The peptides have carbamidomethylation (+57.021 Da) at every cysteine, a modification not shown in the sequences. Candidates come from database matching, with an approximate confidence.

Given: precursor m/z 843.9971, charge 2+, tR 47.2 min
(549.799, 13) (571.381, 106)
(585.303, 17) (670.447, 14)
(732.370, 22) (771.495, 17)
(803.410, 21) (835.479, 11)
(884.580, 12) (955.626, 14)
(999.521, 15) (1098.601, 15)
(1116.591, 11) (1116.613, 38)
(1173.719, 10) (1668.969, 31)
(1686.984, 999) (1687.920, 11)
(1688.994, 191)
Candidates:
- KAQGEAFALTVPLITK (0.90)
PTMs: none
Calculated mass: 1685.9716 Da
Mass error: +4.8 ppm
Share of listed intensity explained: 84%
Bonds covered: 7 of 15
Protein match: Tyrosine--tRNA ligase (tyrS, A0A3M7L9R5)
Observed mass: 1685.980 Da
Fragment matches: 571.381 y5; 670.447 y6; 771.495 y7; 884.580 y8; 955.626 y9; 1173.719 y11; 585.303 b6; 732.370 b7; 803.410 b8; 1116.613 b11; 999.521 b10-H2O; 1098.601 b11-H2O; 549.799 b11-H2O++; 835.479 parent-NH3++; 1686.984 parent

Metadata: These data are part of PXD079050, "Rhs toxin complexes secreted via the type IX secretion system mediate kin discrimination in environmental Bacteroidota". The material is from Chryseobacterium nematophagum. Conditions of this sample: material: culture supernatant (secreted proteins); time: overnight culture; extract: TCA precipitation. Digestion was done with trypsin. Note that the instrument was timsTOF HT.